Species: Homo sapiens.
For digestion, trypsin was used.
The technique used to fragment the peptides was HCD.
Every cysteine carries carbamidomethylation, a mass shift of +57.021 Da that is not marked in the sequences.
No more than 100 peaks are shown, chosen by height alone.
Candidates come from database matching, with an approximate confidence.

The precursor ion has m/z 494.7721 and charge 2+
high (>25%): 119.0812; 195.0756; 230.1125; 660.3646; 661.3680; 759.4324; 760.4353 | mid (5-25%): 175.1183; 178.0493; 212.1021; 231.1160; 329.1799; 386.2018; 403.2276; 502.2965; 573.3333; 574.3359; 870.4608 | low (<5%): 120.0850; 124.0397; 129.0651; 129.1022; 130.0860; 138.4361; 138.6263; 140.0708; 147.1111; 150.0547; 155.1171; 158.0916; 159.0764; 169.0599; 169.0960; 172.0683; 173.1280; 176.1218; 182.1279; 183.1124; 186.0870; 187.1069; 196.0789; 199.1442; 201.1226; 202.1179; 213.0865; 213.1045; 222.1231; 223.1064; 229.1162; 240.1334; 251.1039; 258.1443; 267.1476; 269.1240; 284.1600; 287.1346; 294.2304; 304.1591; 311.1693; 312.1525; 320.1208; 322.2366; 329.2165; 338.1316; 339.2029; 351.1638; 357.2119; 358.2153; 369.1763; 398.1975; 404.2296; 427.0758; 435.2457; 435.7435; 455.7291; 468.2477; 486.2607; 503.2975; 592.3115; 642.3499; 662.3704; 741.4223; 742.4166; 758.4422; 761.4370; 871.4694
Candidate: TQVSAVVQ[Deamidated]R - confident
Modified residues: deamidation on Q8 | Molecular formula: C41H73N13O15 | Monoisotopic mass: 987.5349 Da | Bond coverage: 7 of 8 | Organism: Homo sapiens | Observed mass: 987.530 Da
Identified fragments:
y1-NH3	158.0916
int(SA)	159.0764
int(VS-H2O)	169.0960
y1	175.1183
y1+i	176.1218
int(VS)	187.1069
int(VV)	199.1442
int(VQ[Deamidated]-CO)	201.1226
a2	202.1179
b2-H2O	212.1021
b2-NH3	213.0865
b2-H2O+i	213.1045
int(VQ[Deamidated])	229.1162
b2	230.1125
b2+i	231.1160
int(VSA-H2O)	240.1334
int(VSA)	258.1443
y2-NH3	287.1346
y2	304.1591
b3-H2O	311.1693
b3-NH3	312.1525
b3	329.1799
int(VSAV)	357.2119
int(VSAV)+i	358.2153
y3-NH3	386.2018
b4-H2O	398.1975
y3	403.2276
y3+i	404.2296
y8-H2O²⁺	435.2457
y8-H2O²⁺+i	435.7435
precursor-NH3²⁺	486.2607
y4	502.2965
y4+i	503.2975
y5	573.3333
y5+i	574.3359
y6-H2O	642.3499
y6	660.3646
y6+i	661.3680
y6+2i	662.3704
y7-H2O	741.4223
y7	759.4324
y7+i	760.4353
y7+2i	761.4370
y8-NH3	870.4608
y8-NH3+i	871.4694